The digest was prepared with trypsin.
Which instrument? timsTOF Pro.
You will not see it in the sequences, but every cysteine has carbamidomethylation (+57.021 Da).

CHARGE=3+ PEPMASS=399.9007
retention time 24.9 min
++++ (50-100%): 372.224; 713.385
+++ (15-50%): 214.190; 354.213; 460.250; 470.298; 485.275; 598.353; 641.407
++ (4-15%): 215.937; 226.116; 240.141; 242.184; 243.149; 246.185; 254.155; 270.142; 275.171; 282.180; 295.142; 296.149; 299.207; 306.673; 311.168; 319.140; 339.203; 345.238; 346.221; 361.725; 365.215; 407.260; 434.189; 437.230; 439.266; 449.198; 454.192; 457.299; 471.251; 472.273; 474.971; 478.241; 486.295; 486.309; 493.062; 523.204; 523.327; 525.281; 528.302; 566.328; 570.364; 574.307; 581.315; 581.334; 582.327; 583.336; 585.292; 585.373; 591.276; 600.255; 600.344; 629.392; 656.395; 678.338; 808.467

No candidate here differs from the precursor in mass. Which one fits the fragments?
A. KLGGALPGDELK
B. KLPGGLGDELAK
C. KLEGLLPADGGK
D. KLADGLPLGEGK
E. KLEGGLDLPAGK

E, that is, KLEGGLDLPAGK. Matches (b and y ions) = 2 for A, 1 for B, 1 for C, 4 for D and 7 for E.

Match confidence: near certain
Fragment assignments: 275.171 -> y3+ | 372.224 -> y4+ | 600.344 -> y6+ | 242.184 -> b2+ | 485.275 -> b5+ | 598.353 -> b6+ | 713.385 -> b7+ | 354.213 -> y4-H2O+ | 582.327 -> y6-H2O+ | 581.334 -> b6-NH3+ | 808.467 -> b8-H2O+ | 214.190 -> a2+ | 570.364 -> a6+ | 226.116 -> int(PAG) | 282.180 -> int(LPA) | 339.203 -> int(LPAG)